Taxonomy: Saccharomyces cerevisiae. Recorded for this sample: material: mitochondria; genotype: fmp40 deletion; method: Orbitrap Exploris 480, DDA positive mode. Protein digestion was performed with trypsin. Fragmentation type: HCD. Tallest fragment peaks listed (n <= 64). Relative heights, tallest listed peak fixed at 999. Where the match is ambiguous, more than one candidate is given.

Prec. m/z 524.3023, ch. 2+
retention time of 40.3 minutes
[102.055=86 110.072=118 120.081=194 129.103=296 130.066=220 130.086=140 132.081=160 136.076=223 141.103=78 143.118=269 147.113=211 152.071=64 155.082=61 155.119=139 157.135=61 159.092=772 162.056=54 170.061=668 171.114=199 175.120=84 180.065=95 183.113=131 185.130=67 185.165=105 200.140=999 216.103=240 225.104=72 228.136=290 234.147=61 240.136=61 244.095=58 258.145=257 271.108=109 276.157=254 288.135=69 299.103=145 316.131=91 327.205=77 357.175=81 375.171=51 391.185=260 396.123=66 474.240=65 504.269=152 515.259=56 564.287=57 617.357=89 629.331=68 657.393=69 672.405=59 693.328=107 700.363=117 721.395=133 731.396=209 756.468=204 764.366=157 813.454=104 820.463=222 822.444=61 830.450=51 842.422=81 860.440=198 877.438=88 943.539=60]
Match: NIVNLM(ox)ISK, very high
Modified residues: oxidation on M6; Elemental formula: C45H82N12O14S; Mass error: +10.1 ppm; Cleavages seen: 4 of 8; Protein's organism: Saccharomyces cerevisiae; Order not shown by the fragments: N1-I2, N4-I7
Identified fragments: 147.113 -> y1+, 234.147 -> y2+, 721.395 -> y6+, 820.463 -> y7+, 228.136 -> b2+, 327.205 -> b3+, 129.103 -> y1-H2O+, 130.086 -> y1-NH3+, 657.393 -> y6-CH4SO+, 756.468 -> y7-CH4SO+, 200.140 -> a2+, 375.171 -> int. NLM(ox), 474.240 -> int. VNLM(ox)
Probable second peptide in the scan: WENLIDEK, 2+, precursor 523.76. Ions: 276.157 -> y2+, 316.131 -> b2+, 391.185 -> y3+, 504.269 -> y4+, 617.357 -> y5+, 731.396 -> y6+, 860.440 -> y7+